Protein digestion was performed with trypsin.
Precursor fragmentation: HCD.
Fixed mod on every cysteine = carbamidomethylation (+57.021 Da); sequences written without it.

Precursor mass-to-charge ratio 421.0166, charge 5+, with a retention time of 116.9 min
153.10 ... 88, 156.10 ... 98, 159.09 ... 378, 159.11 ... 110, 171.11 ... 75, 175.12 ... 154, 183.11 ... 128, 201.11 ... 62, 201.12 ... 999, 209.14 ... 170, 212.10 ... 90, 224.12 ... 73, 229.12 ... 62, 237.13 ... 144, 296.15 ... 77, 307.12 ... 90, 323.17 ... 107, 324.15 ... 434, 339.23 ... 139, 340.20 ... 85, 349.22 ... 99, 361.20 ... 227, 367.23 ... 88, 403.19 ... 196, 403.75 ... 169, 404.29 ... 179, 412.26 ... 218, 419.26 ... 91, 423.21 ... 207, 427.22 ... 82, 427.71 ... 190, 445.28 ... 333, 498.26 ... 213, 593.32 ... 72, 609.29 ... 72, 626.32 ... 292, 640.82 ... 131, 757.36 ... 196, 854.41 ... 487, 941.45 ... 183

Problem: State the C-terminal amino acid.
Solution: Arginine, R.

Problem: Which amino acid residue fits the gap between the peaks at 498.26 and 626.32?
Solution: Subtraction gives 128.06, which matches the residue mass of glutamine (Q) (128.06).

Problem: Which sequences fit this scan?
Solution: DLGIWHVPNKSPMQHWR
Confidence: 0.99

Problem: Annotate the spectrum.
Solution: 159.09: W immonium, 171.11: int(LG), 175.12: y1, 201.12: a2, 209.14: int(HV-CO), 212.10: int(PN), 229.12: b2, 237.13: int(HV), 296.15: int(WH-CO), 324.15: int(WH), 340.20: int(PNK), 361.20: y2, 423.21: int(WHV), 427.71: y6²⁺, 498.26: y3, 609.29: y4-NH3, 626.32: y4, 640.82: y10²⁺, 757.36: y5, 854.41: y6, 941.45: y7